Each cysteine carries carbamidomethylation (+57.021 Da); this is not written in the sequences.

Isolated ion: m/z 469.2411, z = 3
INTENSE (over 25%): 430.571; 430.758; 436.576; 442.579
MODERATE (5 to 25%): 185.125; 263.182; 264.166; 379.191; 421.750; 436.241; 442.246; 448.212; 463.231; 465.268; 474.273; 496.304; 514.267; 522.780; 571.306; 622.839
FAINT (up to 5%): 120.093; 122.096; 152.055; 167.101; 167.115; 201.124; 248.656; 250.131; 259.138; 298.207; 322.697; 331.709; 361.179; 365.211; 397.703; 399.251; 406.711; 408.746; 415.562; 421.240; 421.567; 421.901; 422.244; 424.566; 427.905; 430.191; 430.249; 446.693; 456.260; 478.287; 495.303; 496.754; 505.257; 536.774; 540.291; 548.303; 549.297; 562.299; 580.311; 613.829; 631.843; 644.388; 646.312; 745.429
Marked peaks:
167.115: y1-H2O
185.125: y1
248.656: y4(2+)
264.166: b2
298.207: y2
331.709: y5(2+)
361.179: b3-H2O
365.211: int. PTR(+10)
379.191: b3
399.251: y3
406.711: b7-H3PO4(2+)
421.750: y7-H2O(2+)
422.244: y7-NH3(2+)
430.758: y7(2+)
436.576: p-H3PO4(3+)
446.693: b7-H2O(2+)
448.212: b4-H3PO4
463.231: p-H2O(3+)
465.268: y8-H3PO4(2+)
478.287: y4-H2O
496.304: y4
522.780: y9-H3PO4(2+)
562.299: b10-H3PO4(2+)
571.306: y10-H3PO4(2+)
646.312: b6-H3PO4
Best candidate: R(+10)PDS(ph)PTR(+10)PTLR(+10)
Conf.: very strong, 98%
Theoretical neutral mass: 1404.7017 Da
Bond coverage: 8 of 10
Taxon: Homo sapiens
Precursor neutral mass: 1404.701 Da
Order not shown by the fragments: R1-P2, P5-T6

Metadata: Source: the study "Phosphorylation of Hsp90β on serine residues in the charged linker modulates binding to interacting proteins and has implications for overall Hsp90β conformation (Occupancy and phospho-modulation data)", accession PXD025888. Derived from Homo sapiens. Spectra from Orbitrap Fusion.